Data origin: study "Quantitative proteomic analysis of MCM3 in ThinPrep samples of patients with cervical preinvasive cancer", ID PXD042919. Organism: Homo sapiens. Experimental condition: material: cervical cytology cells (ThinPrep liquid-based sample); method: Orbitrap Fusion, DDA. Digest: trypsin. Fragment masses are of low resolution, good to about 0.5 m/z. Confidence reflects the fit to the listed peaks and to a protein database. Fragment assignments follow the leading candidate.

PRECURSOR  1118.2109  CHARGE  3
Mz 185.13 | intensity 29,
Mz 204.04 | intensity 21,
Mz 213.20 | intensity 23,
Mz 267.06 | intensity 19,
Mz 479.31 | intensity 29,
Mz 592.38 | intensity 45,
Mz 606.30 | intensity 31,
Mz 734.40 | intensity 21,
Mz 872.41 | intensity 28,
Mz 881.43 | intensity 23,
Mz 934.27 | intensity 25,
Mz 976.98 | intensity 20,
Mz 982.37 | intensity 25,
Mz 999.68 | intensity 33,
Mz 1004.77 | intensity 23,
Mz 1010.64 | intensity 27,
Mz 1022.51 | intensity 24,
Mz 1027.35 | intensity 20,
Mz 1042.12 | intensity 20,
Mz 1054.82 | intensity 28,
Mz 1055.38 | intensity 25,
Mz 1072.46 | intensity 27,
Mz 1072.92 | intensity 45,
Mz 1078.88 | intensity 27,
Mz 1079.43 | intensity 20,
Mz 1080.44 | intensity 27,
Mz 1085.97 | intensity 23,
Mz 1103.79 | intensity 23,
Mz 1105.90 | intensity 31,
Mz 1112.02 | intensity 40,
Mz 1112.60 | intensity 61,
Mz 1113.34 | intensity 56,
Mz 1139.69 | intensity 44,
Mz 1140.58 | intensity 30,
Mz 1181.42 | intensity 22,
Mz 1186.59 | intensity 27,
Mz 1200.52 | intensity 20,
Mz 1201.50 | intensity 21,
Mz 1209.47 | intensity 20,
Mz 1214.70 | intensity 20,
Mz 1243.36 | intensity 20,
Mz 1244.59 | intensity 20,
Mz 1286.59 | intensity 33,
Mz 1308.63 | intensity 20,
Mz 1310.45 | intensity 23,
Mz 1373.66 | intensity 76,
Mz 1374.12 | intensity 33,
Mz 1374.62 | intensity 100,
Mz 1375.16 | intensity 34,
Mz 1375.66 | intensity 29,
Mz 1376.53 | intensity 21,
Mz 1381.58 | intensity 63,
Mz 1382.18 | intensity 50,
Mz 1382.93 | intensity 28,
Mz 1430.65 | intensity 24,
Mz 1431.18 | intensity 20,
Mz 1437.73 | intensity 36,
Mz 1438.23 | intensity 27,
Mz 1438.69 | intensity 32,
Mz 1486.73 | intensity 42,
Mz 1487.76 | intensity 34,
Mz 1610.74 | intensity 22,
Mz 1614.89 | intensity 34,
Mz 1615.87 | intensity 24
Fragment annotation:
* 734.40 = y(6)
* 881.43 = y(7)
* 1010.64 = y(8)
* 1139.69 = y(9)
* 1286.59 = y(10)
* 1373.66 = y(11)
* 1486.73 = y(12)
* 1614.89 = y(13)
* 872.41 = y(14)^2
* 1072.92 = y(18)^2
* 1186.59 = y(20)^2
* 1381.58 = y(23)^2
* 1437.73 = y(24)^2
* 1004.77 = y(25)^3
* 213.20 = b(2)
* 479.31 = b(4)
* 592.38 = b(5)
* 1610.74 = b(14)
* 934.27 = b(16)^2
* 1310.45 = b(22)^2
* 185.13 = a(2)
* 1112.60 = precursor-H2O^3
* 1140.58 = y(9) M+1
* 1487.76 = y(12) M+1
* 1615.87 = y(13) M+1
Peptide candidates:
#1 VIEHIME(me)DLDTNADKQLSFEEFIMLMAR [55%]
#2 VIEHIMED(me)LDTNADKQLSFEEFIMLMAR [10%]
#3 VIEHIMEDLD(me)TNADKQLSFEEFIMLMAR [10%]
#4 VIE(me)HIMEDLDTNADKQLSFEEFIMLMAR [5%]
#5 something else [20%]
Same sequence; the site is what is uncertain.